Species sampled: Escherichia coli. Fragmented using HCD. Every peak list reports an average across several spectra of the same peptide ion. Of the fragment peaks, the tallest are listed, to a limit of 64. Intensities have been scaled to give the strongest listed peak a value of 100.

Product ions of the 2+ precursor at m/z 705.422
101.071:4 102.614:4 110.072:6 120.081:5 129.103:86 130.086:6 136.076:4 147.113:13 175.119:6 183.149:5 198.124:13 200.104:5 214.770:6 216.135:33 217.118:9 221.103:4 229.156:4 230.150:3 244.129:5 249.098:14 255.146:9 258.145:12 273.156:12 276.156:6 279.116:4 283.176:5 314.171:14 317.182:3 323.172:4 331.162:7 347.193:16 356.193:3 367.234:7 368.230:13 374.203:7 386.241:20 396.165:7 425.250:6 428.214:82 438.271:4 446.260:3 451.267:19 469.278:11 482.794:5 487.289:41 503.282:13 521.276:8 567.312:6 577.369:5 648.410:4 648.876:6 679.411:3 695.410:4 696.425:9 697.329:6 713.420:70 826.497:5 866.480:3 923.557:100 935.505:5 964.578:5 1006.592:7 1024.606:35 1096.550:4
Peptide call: IGSKTPIPLGVAEK
Assignment confidence: near certain, 99%
Formula: C64H112N16O19 | Calculated mass: 1408.8290 Da | Share of listed intensity explained: 69%
Interpreted peaks: 147.113 = y1 +K | 276.156 = y2 +E | 347.193 = y3 +A | 446.260 = y4 +V | 503.282 = y5 +G | 713.420 = y7 +PL | 826.497 = y8 +I | 923.557 = y9 +P | 1024.606 = y10 +T | 648.876 = y13++ +GSK | 258.145 = b3 +IGS | 386.241 = b4 +K | 487.289 = b5 +T | 964.578 = b10 | 482.794 = b10++ | 129.103 = y1-H2O | 130.086 = y1-NH3 | 695.410 = y7-H2O | 1006.592 = y10-H2O | 368.230 = b4-H2O | 469.278 = b5-H2O | 567.312 = b6-NH3 | 679.411 = b7-H2O | 230.150 = a3 | 696.425 = parent-H2O++ | 198.124 = internal SK-H2O | 216.135 = internal SK | 255.146 = internal GSK-H2O | 273.156 = internal GSK | 317.182 = internal SKT | 367.234 = internal PLGV | 374.203 = internal GSKT | 438.271 = internal PLGVA | 577.369 = internal PIPLGV